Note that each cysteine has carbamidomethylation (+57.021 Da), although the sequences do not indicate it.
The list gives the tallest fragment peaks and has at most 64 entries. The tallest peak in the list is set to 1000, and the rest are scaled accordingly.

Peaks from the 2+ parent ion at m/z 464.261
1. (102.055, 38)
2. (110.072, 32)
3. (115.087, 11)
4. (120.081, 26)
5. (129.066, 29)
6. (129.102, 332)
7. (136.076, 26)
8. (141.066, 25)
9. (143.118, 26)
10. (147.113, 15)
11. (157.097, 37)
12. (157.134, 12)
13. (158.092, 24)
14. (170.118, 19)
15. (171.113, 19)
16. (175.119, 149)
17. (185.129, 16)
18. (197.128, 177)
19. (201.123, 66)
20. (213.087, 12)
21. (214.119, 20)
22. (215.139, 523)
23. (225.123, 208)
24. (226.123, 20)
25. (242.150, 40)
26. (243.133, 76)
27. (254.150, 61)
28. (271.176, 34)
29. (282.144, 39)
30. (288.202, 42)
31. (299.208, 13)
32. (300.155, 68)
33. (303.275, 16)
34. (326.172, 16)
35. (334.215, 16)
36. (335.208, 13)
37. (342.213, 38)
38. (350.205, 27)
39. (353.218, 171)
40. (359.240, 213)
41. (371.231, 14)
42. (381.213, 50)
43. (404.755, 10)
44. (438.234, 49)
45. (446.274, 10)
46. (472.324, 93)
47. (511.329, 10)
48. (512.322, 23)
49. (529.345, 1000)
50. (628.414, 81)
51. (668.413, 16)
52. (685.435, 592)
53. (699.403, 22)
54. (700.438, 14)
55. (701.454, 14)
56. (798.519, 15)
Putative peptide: DLPDILNK, toss-up
Neutral mass: 926.507 Da
Matched peaks: y1+ 147.113, y6+ 699.403, y6++ 350.205, b3+ 326.172, y1-H2O+ 129.102, a2+ 201.123
Looks chimeric with: ELGVGIALR [z=2] - y1+ 175.119, b2+ 243.133, y2+ 288.202, b3+ 300.155, y3+ 359.240, y4+ 472.324, y5+ 529.345, y6+ 628.414, y7+ 685.435, y8+ 798.519

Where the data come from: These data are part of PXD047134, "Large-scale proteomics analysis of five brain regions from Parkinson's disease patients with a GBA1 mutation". The sample was sourced from Homo sapiens. Sample details: material: brain tissue; clinical group: idiopathic Parkinson's disease. Proteolysis: trypsin. Measured on Q Exactive HF (HCD).